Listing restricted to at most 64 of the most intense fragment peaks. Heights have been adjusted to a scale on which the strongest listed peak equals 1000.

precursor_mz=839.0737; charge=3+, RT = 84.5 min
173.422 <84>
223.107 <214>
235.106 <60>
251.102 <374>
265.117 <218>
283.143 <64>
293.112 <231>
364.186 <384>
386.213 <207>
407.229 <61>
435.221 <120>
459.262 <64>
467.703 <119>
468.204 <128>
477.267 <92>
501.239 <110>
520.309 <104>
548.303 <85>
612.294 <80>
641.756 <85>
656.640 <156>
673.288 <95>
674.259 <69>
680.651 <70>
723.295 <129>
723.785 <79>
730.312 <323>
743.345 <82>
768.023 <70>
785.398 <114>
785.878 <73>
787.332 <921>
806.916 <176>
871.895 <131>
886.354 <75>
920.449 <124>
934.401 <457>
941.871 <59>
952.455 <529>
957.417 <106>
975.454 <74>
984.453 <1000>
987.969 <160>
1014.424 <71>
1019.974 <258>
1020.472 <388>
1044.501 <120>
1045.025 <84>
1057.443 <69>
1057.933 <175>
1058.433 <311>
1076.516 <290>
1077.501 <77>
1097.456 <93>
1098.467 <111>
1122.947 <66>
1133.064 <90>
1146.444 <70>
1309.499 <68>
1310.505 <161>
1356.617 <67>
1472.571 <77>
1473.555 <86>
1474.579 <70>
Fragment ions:
a_2	223.107
b_2	251.102
b_3	364.186
b_4-18	459.262
b_4	477.267
a_5	520.309
b_5	548.303
int. PQGLTD	612.294
y_17^2+	871.895
y_19-64^2+	952.455
y_19-18^2+	975.454
y_19^2+	984.453
y_20-64^2+	987.969
y_20^2+	1019.974
y_20^2+ isotope	1020.472
y_21^2+	1076.516
y_22^2+	1133.064
y_13	1356.617
Sequence: SYILAPQGLTDGM[Oxidation]KVM[Oxidation]SGDTAEAK (90%)
Modifications: oxidation on M13 and oxidation on M16 | Monoisotopic mass: 2514.1982 Da | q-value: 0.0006 | Taxon: Enterocloster citroniae

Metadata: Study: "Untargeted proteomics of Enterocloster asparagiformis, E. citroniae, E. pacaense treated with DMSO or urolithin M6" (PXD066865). Sample conditions: material: cell lysate; treatment: vehicle (DMSO); time: 4 h. The proteins underwent trypsin digestion. Measurements were performed with Orbitrap Fusion as the instrument.